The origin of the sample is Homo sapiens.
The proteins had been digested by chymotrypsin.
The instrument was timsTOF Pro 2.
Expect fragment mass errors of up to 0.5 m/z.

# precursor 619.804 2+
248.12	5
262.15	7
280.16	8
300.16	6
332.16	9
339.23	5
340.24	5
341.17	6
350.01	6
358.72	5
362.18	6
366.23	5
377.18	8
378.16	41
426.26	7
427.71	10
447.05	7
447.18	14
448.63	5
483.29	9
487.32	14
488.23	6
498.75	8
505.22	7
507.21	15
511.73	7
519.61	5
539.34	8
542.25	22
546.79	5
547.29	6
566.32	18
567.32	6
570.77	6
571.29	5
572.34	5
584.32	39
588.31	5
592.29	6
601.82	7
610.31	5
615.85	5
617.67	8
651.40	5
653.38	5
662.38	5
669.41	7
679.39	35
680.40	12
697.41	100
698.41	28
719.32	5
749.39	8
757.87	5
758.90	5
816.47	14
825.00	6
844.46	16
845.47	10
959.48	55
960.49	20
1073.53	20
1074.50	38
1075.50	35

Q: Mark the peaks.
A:
280.16 y2 +NF
542.25 y4 +FD
339.23 b3 +[-17.0265]-QVK
426.26 b4 +S
483.29 b5 +G
584.32 b6 +T
697.41 b7 +I
844.46 b8 +F
959.48 b9 +D
1073.53 b10 +N
262.15 y2-H2O
377.18 y3-H2O
378.16 y3-NH3
566.32 b6-H2O
679.39 b7-H2O
669.41 a7
816.47 a8
698.41 b7 13C
845.47 b8 13C
960.49 b9 13C

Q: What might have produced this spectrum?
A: [-17.0265]-QVKSGTIFDNF [very strong, 99%]

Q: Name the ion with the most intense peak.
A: That peak, m/z 697.41, is b7: the first 7 residues (QVKSGTI), charge 1+.

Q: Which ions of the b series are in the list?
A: b3, b4, b5, b6, b7, b8, b9 and b10.

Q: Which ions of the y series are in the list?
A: y2 and y4.

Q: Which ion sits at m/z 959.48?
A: mz=959.48; ion=b9; description=the first 9 residues (QVKSGTIFD), charge 1+